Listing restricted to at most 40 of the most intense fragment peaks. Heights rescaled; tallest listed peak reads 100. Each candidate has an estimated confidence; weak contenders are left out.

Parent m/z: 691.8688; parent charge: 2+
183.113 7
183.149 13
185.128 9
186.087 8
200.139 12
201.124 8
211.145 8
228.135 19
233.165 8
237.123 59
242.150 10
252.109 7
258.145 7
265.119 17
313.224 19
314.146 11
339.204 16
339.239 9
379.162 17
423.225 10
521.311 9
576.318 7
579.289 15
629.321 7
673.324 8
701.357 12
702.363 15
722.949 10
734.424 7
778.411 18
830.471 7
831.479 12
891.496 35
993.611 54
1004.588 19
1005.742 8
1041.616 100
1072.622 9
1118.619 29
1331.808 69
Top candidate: TYNLLNQIFEK
Assignment confidence: 99%
Modified residues: none
Error: -0.8 ppm
Backbone bonds with an ion: 5 of 10
Taxon: Saccharomyces cerevisiae
Precursor neutral mass: 1381.723 Da
Order not shown by the fragments: T1-Y2, N6-I8, F9-K11
Fragment annotation:
| m/z | ion |
|---|---|
| 237.123 | a2 |
| 258.145 | y2-18 |
| 265.119 | b2 |
| 379.162 | b3 |
| 423.225 | y3 |
| 701.357 | b6-18 |
| 778.411 | y6 |
| 891.496 | y7 |
| 1004.588 | y8 |
| 1118.619 | y9 |

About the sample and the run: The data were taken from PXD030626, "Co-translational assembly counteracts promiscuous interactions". The sample was prepared from Saccharomyces cerevisiae. The study asks whether structural motifs in yeast nucleoporins drive co-translational assembly of nuclear pore subcomplexes. Quantitative mass spectrometry of StrepII-tagged Nsp1 pull-downs compared complex composition between Nup57 wild-type and Nup57 mutant strains (alpha-beta domain deletion and CCS1 chimeras with Nup82). Sample conditions: material: affinity pull-down eluate. The protease here was trypsin. Which instrument? Orbitrap Fusion Lumos. Processing: isotope clusters collapsed and converted to charge 1; other peaks left as measured.